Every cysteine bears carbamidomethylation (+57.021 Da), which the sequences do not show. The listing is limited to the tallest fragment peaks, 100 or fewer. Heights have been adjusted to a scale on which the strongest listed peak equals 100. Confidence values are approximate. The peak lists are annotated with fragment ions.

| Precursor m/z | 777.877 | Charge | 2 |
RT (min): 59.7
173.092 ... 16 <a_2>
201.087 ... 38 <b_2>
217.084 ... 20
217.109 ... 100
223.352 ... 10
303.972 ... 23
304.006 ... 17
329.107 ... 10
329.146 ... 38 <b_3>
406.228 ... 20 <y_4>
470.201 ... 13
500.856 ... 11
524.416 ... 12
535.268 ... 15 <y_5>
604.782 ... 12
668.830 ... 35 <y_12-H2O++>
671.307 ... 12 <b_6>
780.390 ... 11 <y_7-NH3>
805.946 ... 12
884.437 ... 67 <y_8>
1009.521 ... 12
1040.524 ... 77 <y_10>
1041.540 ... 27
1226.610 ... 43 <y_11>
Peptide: AEQWGVSYVETSAK
Confidence: probable
Alternative assignments: -
Chemical formula: C69H103N17O24
Monoisotopic mass: 1553.7362 Da
Bonds covered: 6 of 13
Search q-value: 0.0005
Protein match: small monomeric GTPase (ralab, Q5U3A3)
Position in protein: 142-155
Taxon: Danio rerio
Order taken from the database: A1-E2, G5-V6, S7-V9, T11-K14

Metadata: The sample was prepared from Danio rerio. Sample details: material: photoreceptor outer segments (retina); genotype: wild type sibling; time: adult, 5 months; extract: sucrose gradient enriched outer segments. Proteins were proteolysed with trypsin. The instrument was Q Exactive HF, and the fragmentation method was HCD.